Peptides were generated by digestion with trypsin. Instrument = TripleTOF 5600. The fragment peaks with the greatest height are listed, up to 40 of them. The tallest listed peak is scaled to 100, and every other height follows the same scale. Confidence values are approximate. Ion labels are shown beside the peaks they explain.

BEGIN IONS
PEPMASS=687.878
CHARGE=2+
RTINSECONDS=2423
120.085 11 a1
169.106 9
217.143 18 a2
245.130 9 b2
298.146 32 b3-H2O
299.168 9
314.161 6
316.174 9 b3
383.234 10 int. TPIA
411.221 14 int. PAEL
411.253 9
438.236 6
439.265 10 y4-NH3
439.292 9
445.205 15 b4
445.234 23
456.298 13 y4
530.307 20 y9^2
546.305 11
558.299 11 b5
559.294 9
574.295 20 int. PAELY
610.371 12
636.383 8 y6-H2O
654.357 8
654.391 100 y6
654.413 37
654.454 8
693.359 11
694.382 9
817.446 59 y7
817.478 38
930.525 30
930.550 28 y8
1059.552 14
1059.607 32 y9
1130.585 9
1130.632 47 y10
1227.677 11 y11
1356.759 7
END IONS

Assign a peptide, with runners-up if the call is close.
FPAELYPTPIAR
Conf.: 0.99
Other candidates: none

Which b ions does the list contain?
b2, b3, b4 and b5.

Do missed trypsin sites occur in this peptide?
Count: 0.

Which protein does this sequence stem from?
Cupin, RmlC-type (LOC100286137, B6UEW5, Zea mays), residues 88 to 99.